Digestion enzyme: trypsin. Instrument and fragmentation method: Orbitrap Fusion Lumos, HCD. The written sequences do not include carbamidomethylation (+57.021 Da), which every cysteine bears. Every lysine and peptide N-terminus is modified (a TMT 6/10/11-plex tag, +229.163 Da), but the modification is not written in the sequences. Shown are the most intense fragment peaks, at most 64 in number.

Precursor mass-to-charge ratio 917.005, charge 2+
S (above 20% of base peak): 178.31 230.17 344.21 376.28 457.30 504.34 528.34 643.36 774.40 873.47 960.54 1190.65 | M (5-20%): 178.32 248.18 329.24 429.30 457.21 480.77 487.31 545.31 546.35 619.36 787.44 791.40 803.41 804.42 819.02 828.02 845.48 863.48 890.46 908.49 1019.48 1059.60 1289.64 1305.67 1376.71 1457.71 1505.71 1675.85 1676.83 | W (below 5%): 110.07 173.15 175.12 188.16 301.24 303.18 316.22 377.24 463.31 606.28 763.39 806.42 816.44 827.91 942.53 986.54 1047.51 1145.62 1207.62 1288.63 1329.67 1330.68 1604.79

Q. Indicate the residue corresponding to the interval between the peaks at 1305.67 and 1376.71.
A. Gap 71.04: alanine (A), residue mass 71.04.

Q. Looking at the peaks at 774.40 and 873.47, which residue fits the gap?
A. It works out to 99.07, which fits valine (V) (residue mass 99.07).

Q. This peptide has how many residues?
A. Residue count: 12.

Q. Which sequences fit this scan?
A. NIAN(deam)MVPPFDQK (very high, 99%)

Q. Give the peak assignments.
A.
* 376.28 = y1
* 504.34 = y2
* 619.36 = y3
* 863.48 = y5
* 960.54 = y6
* 480.77 = y6(2+)
* 1059.60 = y7
* 1190.65 = y8
* 1305.67 = y9
* 1376.71 = y10
* 344.21 = b1
* 457.30 = b2
* 528.34 = b3
* 643.36 = b4
* 774.40 = b5
* 873.47 = b6
* 1329.67 = b10
* 487.31 = y2-NH3
* 845.48 = y5-H2O
* 942.53 = y6-H2O
* 316.22 = a1
* 429.30 = a2
* 908.49 = parent-NH3(2+)
* 457.21 = int PPFD
* 230.17 = intact tag
* 1330.68 = b10 13C

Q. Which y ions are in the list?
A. y1, y2, y3, y5, y6, y7, y8, y9 and y10.

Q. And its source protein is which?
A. Beta carbonic anhydrase 4 (BCA4, Q94CE4), residues 132 to 143; it is shared, with other genes numbering 2.